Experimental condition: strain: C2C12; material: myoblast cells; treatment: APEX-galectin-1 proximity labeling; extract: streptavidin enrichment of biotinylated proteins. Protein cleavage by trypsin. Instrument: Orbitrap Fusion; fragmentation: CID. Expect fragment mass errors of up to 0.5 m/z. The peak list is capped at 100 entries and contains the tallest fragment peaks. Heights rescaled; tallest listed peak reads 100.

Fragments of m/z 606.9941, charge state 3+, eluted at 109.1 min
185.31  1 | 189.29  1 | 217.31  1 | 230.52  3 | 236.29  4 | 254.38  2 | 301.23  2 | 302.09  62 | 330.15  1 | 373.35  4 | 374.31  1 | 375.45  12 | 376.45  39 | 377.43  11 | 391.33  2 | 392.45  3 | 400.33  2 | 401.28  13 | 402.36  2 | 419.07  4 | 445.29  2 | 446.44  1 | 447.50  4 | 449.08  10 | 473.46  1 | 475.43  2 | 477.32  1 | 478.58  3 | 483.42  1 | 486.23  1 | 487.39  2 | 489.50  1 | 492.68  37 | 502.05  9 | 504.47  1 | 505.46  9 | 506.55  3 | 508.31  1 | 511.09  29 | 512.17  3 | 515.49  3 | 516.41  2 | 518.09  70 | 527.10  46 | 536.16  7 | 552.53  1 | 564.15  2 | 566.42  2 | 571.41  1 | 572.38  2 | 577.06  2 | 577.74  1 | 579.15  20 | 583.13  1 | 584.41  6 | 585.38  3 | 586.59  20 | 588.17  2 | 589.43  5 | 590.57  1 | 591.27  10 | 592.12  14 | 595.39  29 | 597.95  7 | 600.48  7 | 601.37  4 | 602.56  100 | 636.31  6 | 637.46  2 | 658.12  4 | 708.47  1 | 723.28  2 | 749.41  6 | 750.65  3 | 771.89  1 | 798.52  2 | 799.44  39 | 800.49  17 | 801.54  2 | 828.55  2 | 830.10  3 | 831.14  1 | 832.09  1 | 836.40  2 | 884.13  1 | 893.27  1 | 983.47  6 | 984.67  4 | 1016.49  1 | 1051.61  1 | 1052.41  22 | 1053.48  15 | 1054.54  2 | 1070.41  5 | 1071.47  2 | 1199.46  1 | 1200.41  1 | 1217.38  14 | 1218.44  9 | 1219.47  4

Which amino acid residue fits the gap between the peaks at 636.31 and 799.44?
gap=163.13; residue=tyrosine (Y); residue mass=163.06

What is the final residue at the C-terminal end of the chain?
It is lysine (K).

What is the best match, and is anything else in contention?
[TMT6plex]-ATAYYPSSFPEK[TMT6plex]
Certainty: near certain

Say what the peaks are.
376.45  y(1) +K[TMT6plex]
505.46  y(2) +E
602.56  y(3) +P
302.09  y(3)++
749.41  y(4) +F
375.45  y(4)++
836.40  y(5) +S
419.07  y(5)++
511.09  y(7)++ +PS
636.31  b(4)
799.44  b(5) +Y
449.08  b(6)++ +P
983.47  b(7) +S
492.68  b(7)++
536.16  b(8)++ +S
658.12  b(10)++ +FP
502.05  y(7)-H2O++
527.10  b(8)-H2O++
377.43  y(1) iso1
506.55  y(2) iso1
637.46  b(4) iso1
800.49  b(5) iso1